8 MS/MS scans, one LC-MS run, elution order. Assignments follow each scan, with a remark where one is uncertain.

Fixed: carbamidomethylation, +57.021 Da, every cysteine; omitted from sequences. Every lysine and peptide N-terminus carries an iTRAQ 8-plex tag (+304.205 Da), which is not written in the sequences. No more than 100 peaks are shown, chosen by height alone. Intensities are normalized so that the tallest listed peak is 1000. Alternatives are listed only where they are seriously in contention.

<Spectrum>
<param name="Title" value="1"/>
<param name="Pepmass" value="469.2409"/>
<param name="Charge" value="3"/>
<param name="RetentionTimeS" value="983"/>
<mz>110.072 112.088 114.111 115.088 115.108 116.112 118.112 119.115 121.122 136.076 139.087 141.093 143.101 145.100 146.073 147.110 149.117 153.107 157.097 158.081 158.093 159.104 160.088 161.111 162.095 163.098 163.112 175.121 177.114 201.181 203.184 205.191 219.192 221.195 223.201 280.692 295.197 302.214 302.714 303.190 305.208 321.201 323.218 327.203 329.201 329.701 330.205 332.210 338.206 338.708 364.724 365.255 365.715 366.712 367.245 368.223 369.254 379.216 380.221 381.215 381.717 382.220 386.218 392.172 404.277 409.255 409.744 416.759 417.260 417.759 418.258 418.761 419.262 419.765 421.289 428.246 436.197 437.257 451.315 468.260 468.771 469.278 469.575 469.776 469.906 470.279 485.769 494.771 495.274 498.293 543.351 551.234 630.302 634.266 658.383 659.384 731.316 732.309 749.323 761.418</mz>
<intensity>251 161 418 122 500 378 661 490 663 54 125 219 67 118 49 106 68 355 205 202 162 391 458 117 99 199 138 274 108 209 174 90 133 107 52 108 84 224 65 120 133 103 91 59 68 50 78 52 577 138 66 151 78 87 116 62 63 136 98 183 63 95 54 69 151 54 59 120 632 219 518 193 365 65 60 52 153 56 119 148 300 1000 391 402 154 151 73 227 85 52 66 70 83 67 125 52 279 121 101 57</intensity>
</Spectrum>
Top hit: VRDPTD(-h2o)CTR [tentative]; VRDPT(-h2o)DCTR [speculative]
Same sequence; the site is what is uncertain.
Marked peaks, taking the likeliest candidate: 112.088 -> R-NH3 immonium, 114.111 -> reporter ion, 115.108 -> reporter ion, 116.112 -> reporter ion, 118.112 -> reporter ion, 119.115 -> reporter ion, 121.122 -> reporter ion, 158.093 -> y1-NH3, 175.121 -> y1, 280.692 -> b2 2+, 329.201 -> b3-H2O 2+, 329.701 -> b3-H2O 2+ isotope, 338.206 -> b3 2+, 338.708 -> b3 2+ isotope, 404.277 -> b1, 428.246 -> b5-H2O 2+, 436.197 -> y3, 437.257 -> b5 2+, 485.769 -> b6 2+, 543.351 -> b2-NH3, 634.266 -> y5, 658.383 -> b3-NH3, 659.384 -> b3-NH3 isotope, 731.316 -> y6

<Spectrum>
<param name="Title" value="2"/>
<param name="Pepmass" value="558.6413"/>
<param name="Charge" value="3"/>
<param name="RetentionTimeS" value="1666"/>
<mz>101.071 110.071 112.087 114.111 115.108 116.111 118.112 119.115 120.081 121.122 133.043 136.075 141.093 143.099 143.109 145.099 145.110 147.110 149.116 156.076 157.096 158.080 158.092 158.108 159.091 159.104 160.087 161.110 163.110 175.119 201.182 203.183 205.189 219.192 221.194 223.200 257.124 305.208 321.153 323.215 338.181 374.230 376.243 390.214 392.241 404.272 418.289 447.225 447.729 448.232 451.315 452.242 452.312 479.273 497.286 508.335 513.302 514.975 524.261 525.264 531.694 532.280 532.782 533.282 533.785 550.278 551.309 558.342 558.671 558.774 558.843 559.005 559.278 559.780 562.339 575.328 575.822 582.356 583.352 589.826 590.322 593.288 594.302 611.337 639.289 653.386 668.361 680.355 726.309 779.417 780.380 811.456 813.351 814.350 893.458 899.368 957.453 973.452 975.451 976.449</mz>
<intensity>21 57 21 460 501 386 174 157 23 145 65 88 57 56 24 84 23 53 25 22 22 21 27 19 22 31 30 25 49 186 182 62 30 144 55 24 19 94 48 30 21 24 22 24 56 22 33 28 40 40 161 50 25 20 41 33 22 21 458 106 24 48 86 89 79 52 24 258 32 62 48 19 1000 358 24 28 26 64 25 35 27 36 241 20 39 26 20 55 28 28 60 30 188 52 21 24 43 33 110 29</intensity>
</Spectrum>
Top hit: M(ox)VEVNQAMK [good]
Marked peaks: 101.071 -> Q immonium, 114.111 -> reporter ion, 115.108 -> reporter ion, 116.111 -> reporter ion, 118.112 -> reporter ion, 119.115 -> reporter ion, 121.122 -> reporter ion, 305.208 -> intact tag, 451.315 -> y1, 452.242 -> b1, 551.309 -> b2, 582.356 -> y2, 653.386 -> y3, 680.355 -> b3, 779.417 -> b4, 893.458 -> b5

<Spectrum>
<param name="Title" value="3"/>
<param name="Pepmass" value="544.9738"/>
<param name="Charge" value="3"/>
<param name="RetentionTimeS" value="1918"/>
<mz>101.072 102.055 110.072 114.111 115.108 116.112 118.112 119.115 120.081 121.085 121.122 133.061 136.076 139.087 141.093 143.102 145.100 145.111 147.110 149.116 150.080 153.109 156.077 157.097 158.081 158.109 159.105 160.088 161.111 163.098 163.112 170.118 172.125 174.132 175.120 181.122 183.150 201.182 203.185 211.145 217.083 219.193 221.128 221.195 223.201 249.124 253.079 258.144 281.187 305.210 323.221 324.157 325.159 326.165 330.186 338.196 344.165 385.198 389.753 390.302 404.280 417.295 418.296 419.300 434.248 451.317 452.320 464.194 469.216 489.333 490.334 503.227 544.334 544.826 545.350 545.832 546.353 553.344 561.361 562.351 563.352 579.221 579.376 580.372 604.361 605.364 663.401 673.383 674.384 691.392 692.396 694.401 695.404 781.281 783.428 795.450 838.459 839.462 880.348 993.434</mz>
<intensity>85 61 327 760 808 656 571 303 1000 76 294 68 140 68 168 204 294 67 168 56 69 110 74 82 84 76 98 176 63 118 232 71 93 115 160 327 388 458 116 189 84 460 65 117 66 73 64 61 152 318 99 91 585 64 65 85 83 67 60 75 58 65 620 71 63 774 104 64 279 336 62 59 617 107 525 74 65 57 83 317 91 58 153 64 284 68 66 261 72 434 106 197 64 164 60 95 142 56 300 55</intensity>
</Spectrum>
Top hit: LAN(deam)SFTDQK [firm]
Marked peaks: 101.072 -> Q immonium, 114.111 -> reporter ion, 115.108 -> reporter ion, 116.112 -> reporter ion, 118.112 -> reporter ion, 119.115 -> reporter ion, 121.122 -> reporter ion, 305.210 -> intact tag, 390.302 -> a1, 418.296 -> b1, 419.300 -> b1 isotope, 451.317 -> y1, 452.320 -> y1 isotope, 489.333 -> b2, 490.334 -> b2 isotope, 561.361 -> y2-H2O, 562.351 -> y2-NH3, 563.352 -> y2-NH3 isotope, 579.376 -> y2, 604.361 -> b3, 605.364 -> b3 isotope, 663.401 -> a4, 673.383 -> b4-H2O, 674.384 -> b4-H2O isotope, 691.392 -> b4, 692.396 -> b4 isotope, 694.401 -> y3, 695.404 -> y3 isotope, 795.450 -> y4, 838.459 -> b5, 839.462 -> b5 isotope

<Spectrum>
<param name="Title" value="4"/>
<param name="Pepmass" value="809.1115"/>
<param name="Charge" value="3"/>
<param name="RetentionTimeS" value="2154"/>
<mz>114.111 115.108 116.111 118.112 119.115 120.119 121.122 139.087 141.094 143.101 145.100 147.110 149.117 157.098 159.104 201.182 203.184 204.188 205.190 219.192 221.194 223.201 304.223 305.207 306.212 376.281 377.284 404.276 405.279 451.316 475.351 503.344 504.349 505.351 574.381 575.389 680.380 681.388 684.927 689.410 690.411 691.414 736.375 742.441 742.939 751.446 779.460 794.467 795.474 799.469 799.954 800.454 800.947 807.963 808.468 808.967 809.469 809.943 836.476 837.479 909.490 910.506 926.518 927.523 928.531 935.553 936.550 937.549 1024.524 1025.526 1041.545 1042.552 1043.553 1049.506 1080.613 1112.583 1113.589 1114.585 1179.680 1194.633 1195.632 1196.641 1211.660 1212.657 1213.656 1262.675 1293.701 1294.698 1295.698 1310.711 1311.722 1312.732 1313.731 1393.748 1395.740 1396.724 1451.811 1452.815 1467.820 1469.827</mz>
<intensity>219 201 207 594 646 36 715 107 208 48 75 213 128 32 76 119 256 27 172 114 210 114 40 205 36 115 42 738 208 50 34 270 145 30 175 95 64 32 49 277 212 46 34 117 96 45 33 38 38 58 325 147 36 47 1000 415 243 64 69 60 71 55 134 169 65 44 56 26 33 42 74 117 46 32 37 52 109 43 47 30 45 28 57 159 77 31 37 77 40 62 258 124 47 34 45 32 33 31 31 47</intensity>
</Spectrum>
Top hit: ESQSPDTIVQQTVQQK selected as M+1 [fair]
Marked peaks: 114.111 -> reporter ion, 115.108 -> reporter ion, 116.111 -> reporter ion, 118.112 -> reporter ion, 119.115 -> reporter ion, 120.119 -> reporter ion, 121.122 -> reporter ion, 451.316 -> y1, 736.375 -> b4, 836.476 -> y12-NH3 2+, 1049.506 -> b7, 1212.657 -> precursor 2+

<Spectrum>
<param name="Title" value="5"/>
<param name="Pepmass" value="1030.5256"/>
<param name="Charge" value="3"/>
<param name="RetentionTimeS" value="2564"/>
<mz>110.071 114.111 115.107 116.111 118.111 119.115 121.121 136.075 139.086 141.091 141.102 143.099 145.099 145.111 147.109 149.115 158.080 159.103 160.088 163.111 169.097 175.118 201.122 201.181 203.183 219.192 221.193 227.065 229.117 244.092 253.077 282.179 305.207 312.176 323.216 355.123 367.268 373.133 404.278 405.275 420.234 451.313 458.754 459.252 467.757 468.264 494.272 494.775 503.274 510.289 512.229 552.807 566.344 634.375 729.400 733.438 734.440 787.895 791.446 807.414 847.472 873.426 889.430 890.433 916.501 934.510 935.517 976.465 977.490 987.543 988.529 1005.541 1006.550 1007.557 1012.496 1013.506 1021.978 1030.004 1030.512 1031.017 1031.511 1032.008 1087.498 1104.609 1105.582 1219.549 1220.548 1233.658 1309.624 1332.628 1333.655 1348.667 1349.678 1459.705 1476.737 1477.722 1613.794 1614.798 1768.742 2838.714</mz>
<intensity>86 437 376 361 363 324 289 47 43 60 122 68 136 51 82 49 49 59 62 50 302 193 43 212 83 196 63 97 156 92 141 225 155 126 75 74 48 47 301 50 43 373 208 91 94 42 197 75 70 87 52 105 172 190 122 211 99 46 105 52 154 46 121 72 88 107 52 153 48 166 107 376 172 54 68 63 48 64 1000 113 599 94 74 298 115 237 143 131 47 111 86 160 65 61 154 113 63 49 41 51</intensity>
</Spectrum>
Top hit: VTEVNSAVEDQPALIN(deam)QSCYDK [good]; VTEVNSAVEDQPALINQ(deam)SCYDK [speculative]
Same sequence; the site is what is uncertain.
Marked peaks, taking the likeliest candidate: 114.111 -> reporter ion, 115.107 -> reporter ion, 116.111 -> reporter ion, 118.111 -> reporter ion, 119.115 -> reporter ion, 121.121 -> reporter ion, 136.075 -> Y immonium, 141.102 -> PA-CO internal, 169.097 -> PA internal, 201.122 -> EV-CO internal, 229.117 -> EV internal, 244.092 -> DQ internal, 282.179 -> PAL internal, 305.207 -> intact tag, 355.123 -> EDQ-H2O internal, 373.133 -> EDQ internal, 404.278 -> b1, 451.313 -> y1, 510.289 -> PALIN(deam) internal, 566.344 -> y2, 634.375 -> b3, 729.400 -> y3, 733.438 -> b4, 734.440 -> b4 isotope, 807.414 -> y11 2+, 847.472 -> b5, 889.430 -> y4, 890.433 -> y4 isotope, 916.501 -> b6-H2O, 934.510 -> b6, 935.517 -> b6 isotope, 976.465 -> y5, 987.543 -> b7-H2O, 988.529 -> b7-NH3, 1005.541 -> b7, 1006.550 -> b7 isotope, 1007.557 -> b7 2nd isotope, 1030.512 -> precursor 3+, 1087.498 -> y6-NH3, 1104.609 -> b8, 1219.549 -> y7, 1220.548 -> y7 isotope, 1233.658 -> b9, 1332.628 -> y8, 1348.667 -> b10, 1349.678 -> b10 isotope, 1459.705 -> b11-NH3, 1476.737 -> b11, 1613.794 -> y11, 1614.798 -> y11 isotope

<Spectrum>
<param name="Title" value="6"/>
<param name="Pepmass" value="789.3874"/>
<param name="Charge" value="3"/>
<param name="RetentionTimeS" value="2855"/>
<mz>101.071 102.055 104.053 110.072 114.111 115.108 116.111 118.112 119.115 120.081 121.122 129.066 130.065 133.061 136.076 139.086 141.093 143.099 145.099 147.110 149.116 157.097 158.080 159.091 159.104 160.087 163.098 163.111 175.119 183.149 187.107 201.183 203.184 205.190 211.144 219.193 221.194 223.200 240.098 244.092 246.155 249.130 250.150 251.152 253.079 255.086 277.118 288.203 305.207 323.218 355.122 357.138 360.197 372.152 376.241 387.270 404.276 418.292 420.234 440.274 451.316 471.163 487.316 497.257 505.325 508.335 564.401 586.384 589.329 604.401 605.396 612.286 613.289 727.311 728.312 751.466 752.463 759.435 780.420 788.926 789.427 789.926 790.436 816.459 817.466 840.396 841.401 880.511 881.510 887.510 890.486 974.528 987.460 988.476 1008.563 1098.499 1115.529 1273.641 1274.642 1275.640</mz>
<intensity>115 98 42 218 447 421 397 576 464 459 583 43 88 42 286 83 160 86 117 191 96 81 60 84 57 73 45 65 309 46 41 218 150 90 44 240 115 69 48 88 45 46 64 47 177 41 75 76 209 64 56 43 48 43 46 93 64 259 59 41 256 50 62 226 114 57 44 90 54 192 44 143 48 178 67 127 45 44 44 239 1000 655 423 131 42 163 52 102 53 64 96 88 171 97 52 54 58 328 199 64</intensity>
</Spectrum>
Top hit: LSVFEQN(deam)QQFIDDHNAR [good]
Marked peaks: 101.071 -> Q immonium, 102.055 -> E immonium, 110.072 -> H immonium, 114.111 -> reporter ion, 115.108 -> reporter ion, 116.111 -> reporter ion, 118.112 -> reporter ion, 119.115 -> reporter ion, 121.122 -> reporter ion, 175.119 -> y1, 246.155 -> y2, 249.130 -> y4 2+, 360.197 -> y3, 372.152 -> QN(deam)Q internal, 418.292 -> b1, 487.316 -> b2-H2O, 497.257 -> y4, 505.325 -> b2, 586.384 -> b3-H2O, 604.401 -> b3, 612.286 -> y5, 613.289 -> y5 isotope, 727.311 -> y6, 728.312 -> y6 isotope, 751.466 -> b4, 752.463 -> b4 isotope, 840.396 -> y7, 841.401 -> y7 isotope, 880.511 -> b5, 881.510 -> b5 isotope, 987.460 -> y8, 1008.563 -> b6, 1098.499 -> y9-NH3, 1115.529 -> y9

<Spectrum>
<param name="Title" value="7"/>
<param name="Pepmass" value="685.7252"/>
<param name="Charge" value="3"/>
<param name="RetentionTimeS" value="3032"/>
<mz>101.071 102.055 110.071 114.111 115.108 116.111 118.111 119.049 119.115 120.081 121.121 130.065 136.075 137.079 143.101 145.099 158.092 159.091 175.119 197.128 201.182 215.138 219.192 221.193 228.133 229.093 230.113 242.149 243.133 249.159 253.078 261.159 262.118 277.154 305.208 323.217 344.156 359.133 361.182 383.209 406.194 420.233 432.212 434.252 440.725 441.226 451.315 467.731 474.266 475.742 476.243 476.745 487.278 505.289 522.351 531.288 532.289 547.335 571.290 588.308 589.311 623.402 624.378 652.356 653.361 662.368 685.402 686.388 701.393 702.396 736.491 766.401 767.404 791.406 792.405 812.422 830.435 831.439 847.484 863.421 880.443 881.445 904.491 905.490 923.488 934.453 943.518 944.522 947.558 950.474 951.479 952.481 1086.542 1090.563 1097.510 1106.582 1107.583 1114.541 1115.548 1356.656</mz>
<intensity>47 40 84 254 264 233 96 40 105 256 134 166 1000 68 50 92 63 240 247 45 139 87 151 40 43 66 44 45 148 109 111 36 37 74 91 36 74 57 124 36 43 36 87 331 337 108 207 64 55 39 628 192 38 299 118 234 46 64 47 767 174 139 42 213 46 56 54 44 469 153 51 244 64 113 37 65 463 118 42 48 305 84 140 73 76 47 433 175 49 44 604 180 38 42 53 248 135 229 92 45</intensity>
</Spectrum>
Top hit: EIN(deam)ELWTQLTAK [good]
Marked peaks: 101.071 -> Q immonium, 102.055 -> E immonium, 114.111 -> reporter ion, 115.108 -> reporter ion, 116.111 -> reporter ion, 118.111 -> reporter ion, 119.115 -> reporter ion, 121.121 -> reporter ion, 159.091 -> W immonium, 305.208 -> intact tag, 434.252 -> b1, 451.315 -> y1, 522.351 -> y2, 547.335 -> b2, 623.402 -> y3, 662.368 -> b3, 736.491 -> y4, 791.406 -> b4, 792.405 -> b4 isotope, 904.491 -> b5, 905.490 -> b5 isotope, 1090.563 -> b6

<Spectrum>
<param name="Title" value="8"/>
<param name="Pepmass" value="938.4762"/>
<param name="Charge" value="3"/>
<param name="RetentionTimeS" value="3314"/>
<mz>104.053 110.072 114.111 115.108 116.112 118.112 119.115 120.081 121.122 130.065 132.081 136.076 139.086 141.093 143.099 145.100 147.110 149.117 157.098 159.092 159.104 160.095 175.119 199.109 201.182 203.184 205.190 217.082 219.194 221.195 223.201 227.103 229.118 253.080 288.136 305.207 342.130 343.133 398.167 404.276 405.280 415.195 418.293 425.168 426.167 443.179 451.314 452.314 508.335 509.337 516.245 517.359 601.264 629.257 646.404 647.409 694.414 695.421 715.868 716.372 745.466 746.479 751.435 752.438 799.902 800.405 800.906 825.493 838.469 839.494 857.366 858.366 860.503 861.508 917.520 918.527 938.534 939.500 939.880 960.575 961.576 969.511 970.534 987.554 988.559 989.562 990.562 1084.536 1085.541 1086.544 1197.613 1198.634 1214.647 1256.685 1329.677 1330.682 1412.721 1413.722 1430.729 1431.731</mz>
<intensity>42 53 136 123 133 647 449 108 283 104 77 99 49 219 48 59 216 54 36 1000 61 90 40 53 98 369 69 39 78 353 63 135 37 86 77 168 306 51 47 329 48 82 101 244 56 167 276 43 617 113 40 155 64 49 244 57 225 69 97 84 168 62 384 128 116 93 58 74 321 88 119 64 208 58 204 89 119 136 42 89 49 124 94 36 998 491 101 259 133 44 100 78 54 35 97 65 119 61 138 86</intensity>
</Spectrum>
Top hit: VLEVDGAPEDTWLDMSGWGK [firm]
Marked peaks: 104.053 -> M immonium, 114.111 -> reporter ion, 115.108 -> reporter ion, 116.112 -> reporter ion, 118.112 -> reporter ion, 119.115 -> reporter ion, 121.122 -> reporter ion, 159.092 -> W immonium, 160.095 -> W immonium isotope, 217.082 -> DT internal, 227.103 -> PE internal, 229.118 -> EV internal, 342.130 -> PED internal, 343.133 -> PED internal isotope, 404.276 -> b1, 405.280 -> b1 isotope, 415.195 -> WLD internal, 451.314 -> y1, 452.314 -> y1 isotope, 508.335 -> y2, 509.337 -> y2 isotope, 516.245 -> DTWL internal, 517.359 -> b2, 629.257 -> PEDTW internal, 646.404 -> b3, 647.409 -> b3 isotope, 694.414 -> y3, 695.421 -> y3 isotope, 745.466 -> b4, 751.435 -> y4, 752.438 -> y4 isotope, 838.469 -> y5, 860.503 -> b5, 861.508 -> b5 isotope, 917.520 -> b6, 918.527 -> b6 isotope, 969.511 -> y6, 970.534 -> b7-H2O, 988.559 -> b7, 989.562 -> b7 isotope, 990.562 -> b7 2nd isotope, 1084.536 -> y7, 1085.541 -> y7 isotope, 1086.544 -> y7 2nd isotope, 1197.613 -> y8, 1214.647 -> b9, 1329.677 -> b10, 1330.682 -> b10 isotope, 1412.721 -> b11-H2O, 1413.722 -> b11-H2O isotope, 1430.729 -> b11, 1431.731 -> b11 isotope

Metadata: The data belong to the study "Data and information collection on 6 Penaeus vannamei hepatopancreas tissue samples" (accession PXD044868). Source organism: Penaeus vannamei. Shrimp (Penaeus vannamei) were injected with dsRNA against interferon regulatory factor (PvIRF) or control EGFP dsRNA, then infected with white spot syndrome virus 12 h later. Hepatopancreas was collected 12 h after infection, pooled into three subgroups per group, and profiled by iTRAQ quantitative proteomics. Sample conditions: material: hepatopancreas; treatment: white spot syndrome virus infection; time: 12 h post infection. The proteins underwent trypsin digestion. The mass spectrometer was Q Exactive HF.